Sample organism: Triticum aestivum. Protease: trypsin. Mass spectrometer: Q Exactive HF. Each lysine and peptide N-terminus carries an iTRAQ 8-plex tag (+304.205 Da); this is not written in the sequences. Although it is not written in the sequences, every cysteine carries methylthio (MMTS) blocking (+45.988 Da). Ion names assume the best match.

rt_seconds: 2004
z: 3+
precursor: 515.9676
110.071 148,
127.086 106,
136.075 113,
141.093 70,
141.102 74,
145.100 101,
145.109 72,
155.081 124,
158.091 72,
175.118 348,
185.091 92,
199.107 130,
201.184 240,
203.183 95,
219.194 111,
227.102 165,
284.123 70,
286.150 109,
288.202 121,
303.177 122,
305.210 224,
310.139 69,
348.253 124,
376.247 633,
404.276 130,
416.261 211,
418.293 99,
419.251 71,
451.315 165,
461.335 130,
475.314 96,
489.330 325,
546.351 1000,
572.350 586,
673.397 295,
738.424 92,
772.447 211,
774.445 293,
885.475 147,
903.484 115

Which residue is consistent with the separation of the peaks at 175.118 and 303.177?
With a residue mass of 128.059, glutamine (Q) matches the gap of 128.059.

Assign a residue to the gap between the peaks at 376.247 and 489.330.
The gap amounts to 113.083; the matching residue is leucine or isoleucine (L/I) at residue mass 113.084.

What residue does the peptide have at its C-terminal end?
The residue is arginine (R).

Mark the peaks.
y1 at 175.118; y2 at 303.177; y3 at 416.261; y5 at 572.350; y6 at 673.397; y7 at 774.445; y8 at 903.484; b1 at 376.247; b2 at 489.330; b3 at 546.351; b5 at 772.447; y1-NH3 at 158.091; y2-NH3 at 286.150; y8-H2O at 885.475; a1 at 348.253; a2 at 461.335; internal GP-CO at 127.086; internal GP at 155.081; internal PE-CO at 199.107; internal PE at 227.102; internal GPE at 284.123; cleaved tag at 305.210

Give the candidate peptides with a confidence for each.
ALGPETTGVIQR
Probability correct: 0.99

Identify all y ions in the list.
y1, y2, y3, y5, y6, y7 and y8.

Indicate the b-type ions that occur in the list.
b1, b2, b3 and b5.